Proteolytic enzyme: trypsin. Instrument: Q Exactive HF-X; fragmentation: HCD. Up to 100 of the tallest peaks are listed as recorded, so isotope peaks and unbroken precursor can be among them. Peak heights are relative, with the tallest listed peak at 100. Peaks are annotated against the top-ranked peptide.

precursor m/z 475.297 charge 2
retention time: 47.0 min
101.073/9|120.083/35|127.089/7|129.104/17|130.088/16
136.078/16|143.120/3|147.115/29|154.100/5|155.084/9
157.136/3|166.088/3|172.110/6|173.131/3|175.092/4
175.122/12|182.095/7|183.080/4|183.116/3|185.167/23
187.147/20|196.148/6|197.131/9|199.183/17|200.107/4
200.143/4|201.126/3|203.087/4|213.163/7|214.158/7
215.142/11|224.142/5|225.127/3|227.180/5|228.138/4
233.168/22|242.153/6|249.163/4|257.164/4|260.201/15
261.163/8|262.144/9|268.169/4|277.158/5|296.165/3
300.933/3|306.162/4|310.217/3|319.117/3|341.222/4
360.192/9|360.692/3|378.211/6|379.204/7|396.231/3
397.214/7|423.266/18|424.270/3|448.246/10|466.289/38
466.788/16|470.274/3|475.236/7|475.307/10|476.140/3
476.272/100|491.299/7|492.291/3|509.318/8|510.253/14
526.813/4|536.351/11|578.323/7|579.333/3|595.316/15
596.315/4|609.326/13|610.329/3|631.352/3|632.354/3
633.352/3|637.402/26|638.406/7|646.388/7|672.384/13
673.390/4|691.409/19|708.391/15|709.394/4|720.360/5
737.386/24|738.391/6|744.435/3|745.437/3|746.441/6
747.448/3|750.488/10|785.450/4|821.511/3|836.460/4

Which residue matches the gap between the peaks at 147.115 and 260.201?
A residue mass of 113.084, that of leucine or isoleucine (L/I), matches the observed gap of 113.086.

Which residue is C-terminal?
Lysine, K.

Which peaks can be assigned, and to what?
147.12 y1 +K, 260.20 y2 +L, 423.27 y3 +Y, 536.35 y4 +I, 637.40 y5 +T, 750.49 y6 +I, 200.11 b2 +QA, 129.10 y1-H2O, 130.09 y1-NH3, 182.10 b2-H2O, 183.08 b2-NH3, 296.17 b3-NH3, 396.23 b4-H2O, 397.21 b4-NH3, 509.32 b5-H2O, 672.38 b6-H2O, 101.07 a1, 172.11 a2, 466.29 precursor-H2O++, 378.21 TIY internal, 136.08 immonium Y, 424.27 y3 13C, 466.79 precursor-H2O++ 13C, 638.41 y5 13C, 673.39 b6-H2O 13C

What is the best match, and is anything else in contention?
- QAITIYLK (0.99)

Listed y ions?
y1, y2, y3, y4, y5 and y6.

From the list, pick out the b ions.
b2.

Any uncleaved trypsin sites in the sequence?
None.

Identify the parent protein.
DNA-binding response regulator (BTBSAS_10264, A0A1D2K8N0, Brochothrix thermosphacta), residues 16 to 23.